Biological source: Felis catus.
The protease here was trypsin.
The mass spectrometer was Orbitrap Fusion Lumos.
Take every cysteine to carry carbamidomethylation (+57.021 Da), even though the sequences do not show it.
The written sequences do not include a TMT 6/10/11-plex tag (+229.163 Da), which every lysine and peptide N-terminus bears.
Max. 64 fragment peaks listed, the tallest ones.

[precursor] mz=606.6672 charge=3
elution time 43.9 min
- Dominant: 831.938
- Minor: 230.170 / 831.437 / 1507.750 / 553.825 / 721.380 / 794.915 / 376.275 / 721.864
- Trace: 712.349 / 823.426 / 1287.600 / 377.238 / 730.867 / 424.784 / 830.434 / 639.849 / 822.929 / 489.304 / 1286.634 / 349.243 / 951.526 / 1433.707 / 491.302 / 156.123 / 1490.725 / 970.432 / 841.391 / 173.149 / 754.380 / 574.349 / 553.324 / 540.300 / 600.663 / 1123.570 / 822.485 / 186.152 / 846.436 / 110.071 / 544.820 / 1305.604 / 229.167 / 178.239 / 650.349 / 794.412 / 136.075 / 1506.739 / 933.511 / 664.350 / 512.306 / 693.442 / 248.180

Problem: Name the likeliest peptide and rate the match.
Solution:
* FYGDQ[Deamidated]EKDK, 99%

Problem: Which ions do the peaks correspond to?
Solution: y1 at 376.275; y2 at 491.302; y3(2+) at 424.784; y4(2+) at 489.304; y5(2+) at 553.825; y7(2+) at 639.849; y8(2+) at 721.380; b1 at 377.238; b2 at 540.300; b4 at 712.349; b5 at 841.391; b6 at 970.432; b7(2+) at 664.350; b8(2+) at 721.864; y5-H2O(2+) at 544.820; a1 at 349.243; a2 at 512.306; precursor-H2O(3+) at 600.663; immonium Y at 136.075; cleaved tag at 230.170